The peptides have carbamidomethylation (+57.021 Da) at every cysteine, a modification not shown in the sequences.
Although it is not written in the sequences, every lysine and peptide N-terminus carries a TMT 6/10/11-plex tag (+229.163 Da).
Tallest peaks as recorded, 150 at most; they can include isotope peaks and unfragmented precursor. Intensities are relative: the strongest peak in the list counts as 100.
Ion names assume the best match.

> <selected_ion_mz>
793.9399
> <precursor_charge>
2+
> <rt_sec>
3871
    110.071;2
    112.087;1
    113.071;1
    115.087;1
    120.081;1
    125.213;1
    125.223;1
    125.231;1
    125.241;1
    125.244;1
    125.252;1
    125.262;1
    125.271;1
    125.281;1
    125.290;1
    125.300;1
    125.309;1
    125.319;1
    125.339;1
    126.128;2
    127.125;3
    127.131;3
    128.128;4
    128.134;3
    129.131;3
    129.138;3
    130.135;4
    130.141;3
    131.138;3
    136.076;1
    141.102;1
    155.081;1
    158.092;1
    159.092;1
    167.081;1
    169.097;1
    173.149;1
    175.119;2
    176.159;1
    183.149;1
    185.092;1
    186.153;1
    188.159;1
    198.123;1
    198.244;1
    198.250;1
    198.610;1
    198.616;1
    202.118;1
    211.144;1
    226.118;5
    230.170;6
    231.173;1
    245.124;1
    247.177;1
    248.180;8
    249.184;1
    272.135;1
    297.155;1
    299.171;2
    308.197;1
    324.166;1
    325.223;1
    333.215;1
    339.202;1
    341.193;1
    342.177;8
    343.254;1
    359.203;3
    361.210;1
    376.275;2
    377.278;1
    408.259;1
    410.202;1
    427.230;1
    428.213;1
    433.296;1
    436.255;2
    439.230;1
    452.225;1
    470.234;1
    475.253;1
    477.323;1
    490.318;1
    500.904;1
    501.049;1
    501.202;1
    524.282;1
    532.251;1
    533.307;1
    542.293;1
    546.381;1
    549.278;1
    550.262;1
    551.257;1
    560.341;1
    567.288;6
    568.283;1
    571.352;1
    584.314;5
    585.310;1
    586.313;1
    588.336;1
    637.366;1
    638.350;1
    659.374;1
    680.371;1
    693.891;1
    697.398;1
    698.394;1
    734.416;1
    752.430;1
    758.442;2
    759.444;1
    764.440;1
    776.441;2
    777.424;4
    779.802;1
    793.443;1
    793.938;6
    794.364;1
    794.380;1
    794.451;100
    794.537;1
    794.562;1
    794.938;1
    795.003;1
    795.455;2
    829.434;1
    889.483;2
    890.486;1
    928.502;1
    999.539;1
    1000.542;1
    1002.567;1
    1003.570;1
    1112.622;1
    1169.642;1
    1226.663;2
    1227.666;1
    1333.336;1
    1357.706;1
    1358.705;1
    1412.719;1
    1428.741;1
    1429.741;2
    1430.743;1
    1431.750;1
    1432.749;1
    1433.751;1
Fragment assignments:
m/z 175.12: y1
m/z 585.31: y5
m/z 829.43: y7
m/z 928.50: y8
m/z 999.54: y9
m/z 1112.62: y10
m/z 1169.64: y11
m/z 1226.66: y12
m/z 361.21: b1
m/z 475.25: b3
m/z 588.34: b4
m/z 659.37: b5
m/z 758.44: b6
m/z 889.48: b7
m/z 1002.57: b8
m/z 158.09: y1-NH3
m/z 272.14: y2-NH3
m/z 568.28: y5-NH3
m/z 333.22: a1
m/z 560.34: a4
m/z 793.94: p(2+)
m/z 112.09: Imm-R-NH3
m/z 230.17: whole tag
m/z 126.13: tag reporter
m/z 127.13: tag reporter
m/z 127.13: tag reporter
m/z 128.13: tag reporter
m/z 128.13: tag reporter
m/z 129.13: tag reporter
m/z 129.14: tag reporter
m/z 130.14: tag reporter
m/z 130.14: tag reporter
m/z 131.14: tag reporter
m/z 231.17: whole tag+i
m/z 586.31: y5+i
m/z 759.44: b6+i
m/z 890.49: b7+i
m/z 1000.54: y9+i
m/z 1003.57: b8+i
m/z 1227.67: y12+i
Proposed peptide: MGGIAVMIPAQNR - 0.99
Calculated mass: 1585.8635 Da | Intensity explained: 25% | Bonds covered: 9 of 12 | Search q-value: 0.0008 | Source protein: CXADR Ig-like cell adhesion molecule (cxadr, A0A8C4ZED2) | Protein positions: 366-378 | Organism: Gadus morhua | Neutral mass: 1585.865 Da | Residues the ladder does not order: P9-N12

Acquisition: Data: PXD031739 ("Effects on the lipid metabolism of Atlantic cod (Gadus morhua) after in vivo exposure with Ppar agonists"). Sample species: Gadus morhua. Conditions of this sample: material: liver. Proteolysis was carried out with trypsin. Recorded with HCD fragmentation (instrument: Q Exactive).